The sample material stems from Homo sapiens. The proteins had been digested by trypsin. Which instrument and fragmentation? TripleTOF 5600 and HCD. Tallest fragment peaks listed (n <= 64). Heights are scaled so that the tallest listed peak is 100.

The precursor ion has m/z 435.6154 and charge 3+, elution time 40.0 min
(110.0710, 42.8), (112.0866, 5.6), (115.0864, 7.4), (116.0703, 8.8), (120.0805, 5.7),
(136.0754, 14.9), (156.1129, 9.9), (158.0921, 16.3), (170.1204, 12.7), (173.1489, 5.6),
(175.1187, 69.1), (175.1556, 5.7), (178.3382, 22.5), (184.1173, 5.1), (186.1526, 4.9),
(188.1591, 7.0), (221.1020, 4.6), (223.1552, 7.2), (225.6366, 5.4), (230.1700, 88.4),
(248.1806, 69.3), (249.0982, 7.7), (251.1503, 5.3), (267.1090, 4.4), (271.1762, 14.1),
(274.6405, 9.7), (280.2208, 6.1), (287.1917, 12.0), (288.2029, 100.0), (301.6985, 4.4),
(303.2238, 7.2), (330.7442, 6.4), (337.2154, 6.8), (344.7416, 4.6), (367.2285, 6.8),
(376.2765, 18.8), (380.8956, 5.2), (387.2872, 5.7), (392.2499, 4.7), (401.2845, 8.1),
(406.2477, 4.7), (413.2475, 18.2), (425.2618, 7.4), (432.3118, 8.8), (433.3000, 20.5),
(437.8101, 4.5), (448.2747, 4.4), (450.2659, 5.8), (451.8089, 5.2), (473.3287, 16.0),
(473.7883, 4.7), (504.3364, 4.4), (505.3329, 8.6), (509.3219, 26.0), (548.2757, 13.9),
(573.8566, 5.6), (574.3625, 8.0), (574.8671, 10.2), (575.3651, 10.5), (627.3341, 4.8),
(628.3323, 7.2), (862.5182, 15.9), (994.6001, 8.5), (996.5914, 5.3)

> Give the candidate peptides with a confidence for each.
[+229.1629]-K[+229.1629]TLTDLR - very strong

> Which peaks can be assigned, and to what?
112.0866 → imm. R-NH3
158.0921 → y1-NH3
175.1187 → y1
230.1700 → intact tag
271.1762 → y2-NH3
288.2029 → y2
344.7416 → b2 2+
401.2845 → b3 2+
451.8089 → b4 2+
509.3219 → b5 2+

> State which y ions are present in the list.
y1 and y2.

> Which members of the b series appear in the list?
b2, b3, b4 and b5.